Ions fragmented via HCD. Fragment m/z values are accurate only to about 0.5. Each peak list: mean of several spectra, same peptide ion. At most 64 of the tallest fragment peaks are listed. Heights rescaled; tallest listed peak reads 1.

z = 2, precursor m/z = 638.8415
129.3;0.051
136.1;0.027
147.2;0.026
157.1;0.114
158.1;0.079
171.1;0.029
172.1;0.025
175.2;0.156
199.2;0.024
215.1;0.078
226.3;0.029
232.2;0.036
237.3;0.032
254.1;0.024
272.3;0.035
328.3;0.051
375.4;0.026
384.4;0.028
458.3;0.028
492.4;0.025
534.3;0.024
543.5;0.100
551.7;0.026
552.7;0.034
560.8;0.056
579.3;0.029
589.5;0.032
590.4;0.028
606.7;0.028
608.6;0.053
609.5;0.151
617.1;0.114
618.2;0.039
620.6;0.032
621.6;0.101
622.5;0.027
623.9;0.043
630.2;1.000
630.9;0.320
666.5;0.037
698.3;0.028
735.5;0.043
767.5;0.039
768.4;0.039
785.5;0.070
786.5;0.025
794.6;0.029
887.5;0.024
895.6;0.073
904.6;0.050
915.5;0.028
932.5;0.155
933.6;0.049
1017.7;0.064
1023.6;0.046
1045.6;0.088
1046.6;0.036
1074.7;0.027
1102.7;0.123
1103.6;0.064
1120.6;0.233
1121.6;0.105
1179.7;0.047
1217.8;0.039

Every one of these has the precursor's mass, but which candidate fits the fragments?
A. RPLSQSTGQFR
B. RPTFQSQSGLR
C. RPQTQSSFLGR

Candidate C, RPQTQSSFLGR. How many b and y ions match? 8 for A, 9 for B and 17 for C.

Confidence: very strong
Peak labels: 157.1 -> y1-18; 175.2 -> y1; 215.1 -> y2-17; 226.3 -> a2; 232.2 -> y2; 237.3 -> b2-17; 254.1 -> b2; 328.3 -> y3-17; 492.4 -> y4; 579.3 -> y5; 630.2 -> prec-18(2+); 666.5 -> y6; 698.3 -> b6; 767.5 -> b7-18; 785.5 -> b7; 786.5 -> b7 M+1; 794.6 -> y7; 895.6 -> y8; 904.6 -> a8; 915.5 -> b8-17; 932.5 -> b8; 933.6 -> b8 M+1; 1023.6 -> y9; 1045.6 -> b9; 1046.6 -> b9 M+1; 1102.7 -> b10; 1120.6 -> y10; 1121.6 -> y10 M+1